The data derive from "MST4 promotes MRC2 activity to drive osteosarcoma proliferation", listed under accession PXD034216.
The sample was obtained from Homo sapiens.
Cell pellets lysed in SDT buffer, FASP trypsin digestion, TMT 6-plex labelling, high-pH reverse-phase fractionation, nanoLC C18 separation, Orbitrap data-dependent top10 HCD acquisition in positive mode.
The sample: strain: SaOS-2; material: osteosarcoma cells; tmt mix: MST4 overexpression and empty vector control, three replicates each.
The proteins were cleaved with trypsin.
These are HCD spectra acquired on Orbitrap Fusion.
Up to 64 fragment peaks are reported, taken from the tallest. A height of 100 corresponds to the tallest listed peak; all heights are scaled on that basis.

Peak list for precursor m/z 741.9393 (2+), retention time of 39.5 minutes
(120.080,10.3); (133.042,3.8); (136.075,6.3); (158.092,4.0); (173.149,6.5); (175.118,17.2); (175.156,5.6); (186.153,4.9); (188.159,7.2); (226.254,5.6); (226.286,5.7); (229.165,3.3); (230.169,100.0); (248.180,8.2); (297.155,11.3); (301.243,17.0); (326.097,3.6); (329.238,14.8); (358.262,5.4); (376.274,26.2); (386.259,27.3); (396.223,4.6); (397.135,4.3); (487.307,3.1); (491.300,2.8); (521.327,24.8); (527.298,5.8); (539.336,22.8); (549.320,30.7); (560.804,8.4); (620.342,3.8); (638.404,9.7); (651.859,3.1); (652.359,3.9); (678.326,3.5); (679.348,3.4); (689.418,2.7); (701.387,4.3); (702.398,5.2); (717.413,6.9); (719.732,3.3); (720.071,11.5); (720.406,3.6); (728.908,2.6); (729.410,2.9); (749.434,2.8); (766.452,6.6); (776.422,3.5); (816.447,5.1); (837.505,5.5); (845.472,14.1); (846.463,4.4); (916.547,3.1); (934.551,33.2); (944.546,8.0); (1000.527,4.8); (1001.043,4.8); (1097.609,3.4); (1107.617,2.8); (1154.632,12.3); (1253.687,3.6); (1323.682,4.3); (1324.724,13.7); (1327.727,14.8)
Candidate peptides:
1. [TMT6plex]-VGYPAQVYK[TMT6plex] - 0.99
PTMs: a TMT 6/10/11-plex tag on the N-terminus and a TMT 6/10/11-plex tag on K9
Chemical formula: C65[13C]8H113N13[15N]2O17
Monoisotopic mass: 1481.8648 Da
Error: -0.5 ppm
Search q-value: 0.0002
Marked peaks: 136.08 is immonium Y, 230.17 is intact tag, 297.16 is internal PAQ, 301.24 is a1, 329.24 is b1, 358.26 is a2, 376.27 is y1, 386.26 is b2, 396.22 is internal PAQV, 521.33 is a3, 539.34 is y2, 549.32 is b3, 638.40 is y3, 689.42 is a5, 717.41 is b5, 749.43 is y4-NH3, 766.45 is y4, 837.51 is y5, 845.47 is b6, 916.55 is a7, 934.55 is y6, 944.55 is b7, 1097.61 is y7, 1107.62 is b8, 1154.63 is y8